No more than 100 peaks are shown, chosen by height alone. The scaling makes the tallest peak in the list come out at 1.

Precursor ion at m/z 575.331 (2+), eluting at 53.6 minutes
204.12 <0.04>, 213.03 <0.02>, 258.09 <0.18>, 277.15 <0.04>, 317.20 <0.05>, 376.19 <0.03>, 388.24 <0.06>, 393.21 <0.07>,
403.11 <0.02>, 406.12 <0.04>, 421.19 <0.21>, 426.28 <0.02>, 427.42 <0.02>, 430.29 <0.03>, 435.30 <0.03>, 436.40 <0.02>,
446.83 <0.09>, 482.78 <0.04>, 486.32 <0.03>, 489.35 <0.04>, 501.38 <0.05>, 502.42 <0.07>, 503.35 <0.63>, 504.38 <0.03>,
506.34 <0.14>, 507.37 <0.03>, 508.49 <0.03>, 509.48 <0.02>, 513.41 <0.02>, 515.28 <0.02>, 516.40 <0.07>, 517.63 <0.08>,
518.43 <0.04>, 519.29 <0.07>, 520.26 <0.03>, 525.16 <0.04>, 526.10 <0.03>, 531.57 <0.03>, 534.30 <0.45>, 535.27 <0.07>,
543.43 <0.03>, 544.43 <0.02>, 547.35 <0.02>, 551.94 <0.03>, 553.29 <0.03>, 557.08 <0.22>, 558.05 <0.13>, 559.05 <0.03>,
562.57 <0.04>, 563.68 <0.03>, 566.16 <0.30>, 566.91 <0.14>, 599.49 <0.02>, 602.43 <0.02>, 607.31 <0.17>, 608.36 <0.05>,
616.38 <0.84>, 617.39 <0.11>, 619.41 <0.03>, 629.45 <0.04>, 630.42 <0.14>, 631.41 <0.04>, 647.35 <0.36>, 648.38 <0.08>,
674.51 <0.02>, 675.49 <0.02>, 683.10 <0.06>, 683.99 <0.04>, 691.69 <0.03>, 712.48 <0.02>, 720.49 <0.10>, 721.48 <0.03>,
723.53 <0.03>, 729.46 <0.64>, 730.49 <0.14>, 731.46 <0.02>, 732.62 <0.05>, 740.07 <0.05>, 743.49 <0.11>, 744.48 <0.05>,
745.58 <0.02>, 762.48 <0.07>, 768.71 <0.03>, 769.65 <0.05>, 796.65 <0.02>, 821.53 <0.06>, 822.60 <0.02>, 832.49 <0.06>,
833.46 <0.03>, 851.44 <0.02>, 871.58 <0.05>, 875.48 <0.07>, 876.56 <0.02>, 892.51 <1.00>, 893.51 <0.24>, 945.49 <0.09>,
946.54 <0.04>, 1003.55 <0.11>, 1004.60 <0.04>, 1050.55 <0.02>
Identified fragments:
ion	m/z
y3	388.24
y4	503.35
y5	616.38
y6	729.46
y7	892.51
y7^2	446.83
b3	258.09
b4	421.19
b5	534.30
b6	647.35
b7	762.48
b9	1003.55
b4-18	403.11
b6-18	629.45
a4	393.21
a5	506.34
p-18^2	566.16
y4 iso1	504.38
b5 iso1	535.27
y5 iso1	617.39
b6 iso1	648.38
y6 iso1	730.49
y7 iso1	893.51
b9 iso1	1004.60
Matches:
  SGIYIIDLQK (prob. 99%)
Formula: C53H88N12O16
Share of listed intensity explained: 63%
Measured neutral mass: 1148.647 Da
Order taken from the database: S1-I3, L8-Q9

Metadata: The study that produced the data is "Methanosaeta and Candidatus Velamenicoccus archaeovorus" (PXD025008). The sample: run type: fraction series; organism: Methanosaeta and Candidatus Velamenicoccus archaeovorus (enrichment culture); material: cells; medium: methanogenic medium with limonene as carbon source; extract: 10 000 S pellet (10kS cells); fraction: gel slice 02. Proteolytic enzyme: trypsin. Recorded with CID fragmentation (instrument: LTQ Orbitrap Velos). Fragment tolerance: 0.5 m/z.